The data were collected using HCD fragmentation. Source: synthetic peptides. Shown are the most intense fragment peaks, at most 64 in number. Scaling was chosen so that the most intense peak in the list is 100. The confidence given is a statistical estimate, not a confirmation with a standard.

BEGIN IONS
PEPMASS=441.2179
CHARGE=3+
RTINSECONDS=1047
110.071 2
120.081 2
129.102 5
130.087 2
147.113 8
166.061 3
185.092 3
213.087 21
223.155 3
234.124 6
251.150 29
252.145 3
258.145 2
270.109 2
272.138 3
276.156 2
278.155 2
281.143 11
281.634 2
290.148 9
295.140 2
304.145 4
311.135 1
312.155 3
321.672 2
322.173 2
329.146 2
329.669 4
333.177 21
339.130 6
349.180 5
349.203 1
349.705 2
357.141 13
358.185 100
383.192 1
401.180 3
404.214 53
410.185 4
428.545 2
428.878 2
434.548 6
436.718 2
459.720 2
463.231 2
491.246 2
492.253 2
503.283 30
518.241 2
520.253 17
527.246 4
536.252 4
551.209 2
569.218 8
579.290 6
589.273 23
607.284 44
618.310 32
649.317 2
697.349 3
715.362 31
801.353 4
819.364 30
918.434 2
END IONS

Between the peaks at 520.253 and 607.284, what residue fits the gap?
Observed 87.031, residue mass 87.032, matched to serine (S).

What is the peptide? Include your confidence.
{"LHPDGSPDVAGEK": 0.99}

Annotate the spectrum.
110.07 [H immonium] | 129.10 [y1-H2O] | 130.09 [y1-NH3] | 147.11 [y1] | 185.09 [int SP] | 213.09 [int PD] | 223.16 [a2] | 251.15 [b2] | 252.15 [y5 2+] | 258.15 [y2-H2O] | 270.11 [int PDG] | 276.16 [y2] | 295.14 [b6-H2O 2+] | 304.15 [b6 2+] | 312.16 [int PDV] | 333.18 [y3] | 349.18 [y7-H2O 2+] | 357.14 [int PDGS] | 358.19 [y7 2+] | 383.19 [int PDVA] | 401.18 [b8-H2O 2+] | 404.21 [y4] | 410.19 [b8 2+] | 459.72 [b9 2+] | 463.23 [b4] | 492.25 [a5] | 503.28 [y5] | 520.25 [b5] | 527.25 [y11-H2O 2+] | 536.25 [y11 2+] | 569.22 [int PDGSPD] | 579.29 [a6] | 589.27 [b6-H2O] | 607.28 [b6] | 618.31 [y6] | 697.35 [y7-H2O] | 715.36 [y7] | 801.35 [b8-H2O] | 819.36 [b8] | 918.43 [b9]

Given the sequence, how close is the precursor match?
The calculated m/z equals 441.2176; accordingly, the error equals +0.7 ppm.